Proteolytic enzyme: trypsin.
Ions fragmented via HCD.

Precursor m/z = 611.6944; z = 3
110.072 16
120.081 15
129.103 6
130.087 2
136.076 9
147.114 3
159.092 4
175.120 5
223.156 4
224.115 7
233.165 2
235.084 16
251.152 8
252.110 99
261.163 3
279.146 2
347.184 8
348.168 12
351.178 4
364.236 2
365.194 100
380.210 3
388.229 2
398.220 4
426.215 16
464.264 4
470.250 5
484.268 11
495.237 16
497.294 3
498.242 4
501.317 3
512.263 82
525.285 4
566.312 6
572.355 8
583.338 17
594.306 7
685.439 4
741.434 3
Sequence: ILHLAQVTSNALALVNR (90%)
Modified residues: none | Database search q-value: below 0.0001 | Order taken from the database: I1-H3, L4-A11, V15-N16
Labelled peaks:
175.120 → y1
388.229 → y3
501.317 → y4
572.355 → y5
685.439 → y6
364.236 → b3
566.312 → b11-NH3^2
110.072 → imm. H